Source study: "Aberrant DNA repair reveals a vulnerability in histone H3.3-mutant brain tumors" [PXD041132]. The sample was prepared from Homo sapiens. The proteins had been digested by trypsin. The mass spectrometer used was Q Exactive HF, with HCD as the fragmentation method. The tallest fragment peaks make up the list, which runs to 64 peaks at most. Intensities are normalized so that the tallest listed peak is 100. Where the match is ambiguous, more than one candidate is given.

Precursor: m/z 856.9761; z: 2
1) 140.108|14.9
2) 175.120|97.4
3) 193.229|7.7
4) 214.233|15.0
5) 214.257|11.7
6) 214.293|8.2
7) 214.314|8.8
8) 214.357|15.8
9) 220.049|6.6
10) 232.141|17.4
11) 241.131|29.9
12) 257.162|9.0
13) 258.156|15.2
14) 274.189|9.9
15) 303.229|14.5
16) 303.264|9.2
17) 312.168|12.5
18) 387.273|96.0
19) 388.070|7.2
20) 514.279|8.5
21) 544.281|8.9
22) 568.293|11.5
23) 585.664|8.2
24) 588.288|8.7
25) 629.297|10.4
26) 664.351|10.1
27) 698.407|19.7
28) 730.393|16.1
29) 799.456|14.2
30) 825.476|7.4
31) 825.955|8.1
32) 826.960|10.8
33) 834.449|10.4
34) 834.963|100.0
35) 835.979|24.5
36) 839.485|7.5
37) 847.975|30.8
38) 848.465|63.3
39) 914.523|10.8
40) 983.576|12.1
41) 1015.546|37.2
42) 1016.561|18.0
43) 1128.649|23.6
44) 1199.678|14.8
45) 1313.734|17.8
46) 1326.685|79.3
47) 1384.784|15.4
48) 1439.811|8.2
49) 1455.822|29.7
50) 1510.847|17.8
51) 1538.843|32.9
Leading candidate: TRAANAITK[Propionyl]NNDLVR (probable)
Modifications: propionylation on K9; Molecular formula: C71H125N25O24; Error: +2.8 ppm; Share of listed intensity explained: 66%; Bonds covered: 11 of 14; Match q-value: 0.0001; Protein's organism: Homo sapiens; Precursor neutral mass: 1711.938 Da; Order not shown by the fragments: T1-R2, N10-D12
Peak annotations:
175.120 → y(1)
241.131 → b(2)-NH3
257.162 → y(2)-NH3
258.156 → b(2)
274.189 → y(2)
312.168 → b(3)-NH3
387.273 → y(3)
514.279 → b(5)
568.293 → b(6)-NH3
698.407 → b(7)
730.393 → y(6)
799.456 → b(8)
847.975 → precursor-H2O++
848.465 → precursor-NH3++
914.523 → y(7)
983.576 → b(9)
1015.546 → y(8)
1128.649 → y(9)
1199.678 → y(10)
1313.734 → y(11)
1326.685 → b(12)
1384.784 → y(12)
1455.822 → y(13)
1510.847 → a(14)
1538.843 → b(14)